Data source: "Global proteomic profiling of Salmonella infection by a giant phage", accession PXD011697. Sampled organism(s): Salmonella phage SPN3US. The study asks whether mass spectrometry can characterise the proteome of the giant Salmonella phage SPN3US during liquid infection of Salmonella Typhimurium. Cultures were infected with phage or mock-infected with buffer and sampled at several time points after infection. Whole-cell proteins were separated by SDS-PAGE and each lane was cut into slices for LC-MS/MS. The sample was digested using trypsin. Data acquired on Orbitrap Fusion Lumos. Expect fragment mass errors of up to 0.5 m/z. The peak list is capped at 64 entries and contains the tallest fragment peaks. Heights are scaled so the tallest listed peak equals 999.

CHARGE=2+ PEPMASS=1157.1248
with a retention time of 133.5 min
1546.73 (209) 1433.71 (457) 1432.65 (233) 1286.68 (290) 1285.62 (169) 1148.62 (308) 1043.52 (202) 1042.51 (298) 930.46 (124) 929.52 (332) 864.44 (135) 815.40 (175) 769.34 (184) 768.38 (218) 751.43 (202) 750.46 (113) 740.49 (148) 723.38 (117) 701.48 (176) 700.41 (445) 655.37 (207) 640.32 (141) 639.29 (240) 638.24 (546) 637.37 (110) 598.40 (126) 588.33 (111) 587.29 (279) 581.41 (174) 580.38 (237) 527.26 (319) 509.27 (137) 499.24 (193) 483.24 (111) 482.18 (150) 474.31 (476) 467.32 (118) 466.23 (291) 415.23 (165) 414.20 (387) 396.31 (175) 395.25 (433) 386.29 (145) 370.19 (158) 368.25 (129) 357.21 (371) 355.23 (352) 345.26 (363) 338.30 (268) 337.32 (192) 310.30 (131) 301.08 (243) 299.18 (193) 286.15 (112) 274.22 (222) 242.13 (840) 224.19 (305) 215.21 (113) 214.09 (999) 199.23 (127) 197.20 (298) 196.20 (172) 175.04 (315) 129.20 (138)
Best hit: QIIGADGLIFQDLNDLIEAVR
Estimated confidence: secure, 99%
Elemental formula: C103H169N27O33 | Calculated mass: 2312.2376 Da | Precursor mass error: -1.1 ppm | Matched intensity: 64% | Bonds covered: 17 of 20 | Measured neutral mass: 2312.235 Da | Order not shown by the fragments: Q1-I2, G4-A5, Q11-D12
Fragment annotation:
mz,ion
175.04,y1
274.22,y2
345.26,y3
474.31,y4
587.29,y5
700.41,y6
815.40,y7
929.52,y8
1042.51,y9
1285.62,y11
1432.65,y12
242.13,b2
355.23,b3
483.24,b5
598.40,b6
655.37,b7
768.38,b8
224.19,b2-H2O
337.32,b3-H2O
338.30,b3-NH3
395.25,b4-NH3
466.23,b5-NH3
580.38,b6-H2O
637.37,b7-H2O
638.24,b7-NH3
750.46,b8-H2O
751.43,b8-NH3
864.44,b9-NH3
214.09,a2
740.49,a8
467.32,b5-NH3 M+1
588.33,y5 M+1
639.29,b7-NH3 M+1
701.48,y6 M+1
930.46,y8 M+1
1043.52,y9 M+1